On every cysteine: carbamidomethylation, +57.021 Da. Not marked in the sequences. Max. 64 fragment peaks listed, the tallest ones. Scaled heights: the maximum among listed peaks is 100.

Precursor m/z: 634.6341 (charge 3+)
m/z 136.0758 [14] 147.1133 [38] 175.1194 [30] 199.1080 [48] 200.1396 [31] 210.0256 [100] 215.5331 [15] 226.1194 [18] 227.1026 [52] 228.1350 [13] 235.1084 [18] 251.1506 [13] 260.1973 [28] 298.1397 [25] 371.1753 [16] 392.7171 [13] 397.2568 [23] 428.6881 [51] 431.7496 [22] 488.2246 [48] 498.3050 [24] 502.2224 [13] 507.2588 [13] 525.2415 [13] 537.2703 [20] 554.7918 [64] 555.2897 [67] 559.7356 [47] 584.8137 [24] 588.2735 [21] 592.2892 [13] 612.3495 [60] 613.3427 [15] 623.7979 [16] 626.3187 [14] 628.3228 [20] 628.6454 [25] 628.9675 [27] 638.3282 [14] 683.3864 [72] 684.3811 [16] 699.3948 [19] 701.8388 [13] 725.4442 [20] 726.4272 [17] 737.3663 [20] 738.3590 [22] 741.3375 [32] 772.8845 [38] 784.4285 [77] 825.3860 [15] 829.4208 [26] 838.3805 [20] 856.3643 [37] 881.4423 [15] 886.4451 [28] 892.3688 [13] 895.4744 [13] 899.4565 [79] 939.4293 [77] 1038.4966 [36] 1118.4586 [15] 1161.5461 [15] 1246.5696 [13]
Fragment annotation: {"147.11": "y1", "199.11": "a2", "200.14": "internal AK", "227.10": "b2", "251.15": "internal HL", "260.20": "y2", "298.14": "b3", "371.18": "b7²⁺", "392.72": "y7²⁺", "397.26": "y3", "428.69": "b8²⁺", "498.31": "y4", "502.22": "b9²⁺", "537.27": "b5-H2O", "559.74": "b10²⁺", "612.35": "y5", "626.32": "b6", "628.97": "precursor-NH3³⁺", "683.39": "y6", "741.34": "b7", "784.43": "y7", "856.36": "b8", "881.44": "y8-H2O", "899.46": "y8", "1118.46": "b10", "1161.55": "y10"}
Rank 1: PEAKEADDFDTANTHLK (confidence 99%)
Elemental formula: C81H124N22O31 | Share of listed intensity explained: 47% | Backbone bonds with an ion: 13 of 16 | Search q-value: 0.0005 | From protein: Inositol 2-dehydrogenase (Esi_0249_0030, D7FTB5) | Protein's organism: Ectocarpus siliculosus

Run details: Sampled organism(s): Ectocarpus siliculosus. Conditions of this sample: strain: Ec32; material: histones from isolated nuclei; extract: acid-extracted histones, SDS-PAGE gel band, protease digest. The protease used was trypsin. Mass spectrometer Q Exactive HF-X, fragmentation HCD.